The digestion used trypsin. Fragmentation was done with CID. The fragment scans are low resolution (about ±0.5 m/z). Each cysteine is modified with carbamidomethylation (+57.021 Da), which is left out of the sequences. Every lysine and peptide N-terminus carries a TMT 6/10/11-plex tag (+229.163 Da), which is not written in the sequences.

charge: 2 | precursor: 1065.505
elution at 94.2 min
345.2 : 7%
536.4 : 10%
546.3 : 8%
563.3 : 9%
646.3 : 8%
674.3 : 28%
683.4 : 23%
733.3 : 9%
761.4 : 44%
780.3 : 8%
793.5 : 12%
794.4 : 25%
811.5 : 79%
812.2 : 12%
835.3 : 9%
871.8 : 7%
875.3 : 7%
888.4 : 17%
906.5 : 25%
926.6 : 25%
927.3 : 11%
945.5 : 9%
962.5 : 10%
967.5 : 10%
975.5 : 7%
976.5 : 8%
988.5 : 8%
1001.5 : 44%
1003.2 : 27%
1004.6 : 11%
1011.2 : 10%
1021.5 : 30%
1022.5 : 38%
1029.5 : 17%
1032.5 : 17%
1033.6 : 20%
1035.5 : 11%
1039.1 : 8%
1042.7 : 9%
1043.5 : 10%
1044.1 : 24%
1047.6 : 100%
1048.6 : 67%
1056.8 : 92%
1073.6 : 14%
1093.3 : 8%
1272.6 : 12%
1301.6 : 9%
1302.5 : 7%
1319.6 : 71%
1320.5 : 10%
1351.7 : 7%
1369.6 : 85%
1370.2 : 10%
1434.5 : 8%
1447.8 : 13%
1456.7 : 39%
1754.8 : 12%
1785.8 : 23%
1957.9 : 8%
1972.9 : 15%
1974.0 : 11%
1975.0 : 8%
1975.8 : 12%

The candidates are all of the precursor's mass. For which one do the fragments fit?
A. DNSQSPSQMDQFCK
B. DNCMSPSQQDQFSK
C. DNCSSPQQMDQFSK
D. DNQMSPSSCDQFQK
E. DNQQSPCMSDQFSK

Candidate A. How many b and y ions does each candidate match? 17 for A, 4 for B, 4 for C, 4 for D and 4 for E.

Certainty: 0.99
Explained peaks: b_1 345.2, y_2 536.4, b_3 546.3, a_4 646.3, b_4 674.3, y_3 683.4, a_5 733.3, b_5 761.4, y_4-H2O 793.5, y_4-NH3 794.4, y_4 811.5, y_5 926.6, b_7 945.5, p-H2O++ 1056.8, b_8 1073.6, y_8 1272.6, b_10-H2O 1301.6, b_10 1319.6, b_10 M+1 1320.5, y_9-H2O 1351.7, y_9 1369.6, b_11 1447.8, y_10 1456.7, b_13 1754.8, y_13 1785.8